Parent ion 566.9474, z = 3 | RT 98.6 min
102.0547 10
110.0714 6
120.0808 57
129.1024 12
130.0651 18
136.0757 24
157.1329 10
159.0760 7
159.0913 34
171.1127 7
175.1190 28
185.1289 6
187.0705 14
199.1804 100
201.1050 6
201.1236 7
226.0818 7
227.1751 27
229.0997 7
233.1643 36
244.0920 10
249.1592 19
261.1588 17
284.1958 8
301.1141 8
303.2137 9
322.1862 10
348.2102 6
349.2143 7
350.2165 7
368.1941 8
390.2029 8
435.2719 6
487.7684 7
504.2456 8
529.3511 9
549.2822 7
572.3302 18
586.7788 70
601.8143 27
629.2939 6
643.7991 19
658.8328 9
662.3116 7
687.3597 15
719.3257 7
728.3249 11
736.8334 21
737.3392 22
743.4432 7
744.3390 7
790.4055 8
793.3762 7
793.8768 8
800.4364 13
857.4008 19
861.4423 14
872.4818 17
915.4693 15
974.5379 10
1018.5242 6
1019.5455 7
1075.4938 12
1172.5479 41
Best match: LLGENPC(cam)DIDHLFR - secure
Precursor error: +0.5 ppm | Neutral mass: 1697.820 Da | Residues the ladder does not order: none
Assigned peaks:
  175.1190 y1
  322.1862 y2
  435.2719 y3
  572.3302 y4
  687.3597 y5
  800.4364 y6
  915.4693 y7
  1075.4938 y8
  1172.5479 y9
  586.7788 y9++
  643.7991 y10++
  736.8334 y12++
  793.3762 y13++
  227.1751 b2
  284.1958 b3
  728.3249 y12-NH3++
  199.1804 a2
  159.0760 GE-CO internal
  171.1127 LG internal
  187.0705 GE internal
  226.0818 EN-H2O internal
  244.0920 EN internal
  301.1141 GEN internal
  102.0547 imm. E
  110.0714 imm. H
  120.0808 imm. F
  737.3392 y12++ 13C
  793.8768 y13++ 13C
Further peaks fit a co-eluting peptide: FLENLGSWNPMLAKDDEKR, charge 4, m/z 566.53; its peaks: b2 261.1588, y2 303.2137, b3 390.2029, b4 504.2456, y5 662.3116, y6 790.4055, y7 861.4423

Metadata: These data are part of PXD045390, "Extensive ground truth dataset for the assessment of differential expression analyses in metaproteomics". Protein digestion was performed with trypsin. Setup: Orbitrap Exploris 480, HCD.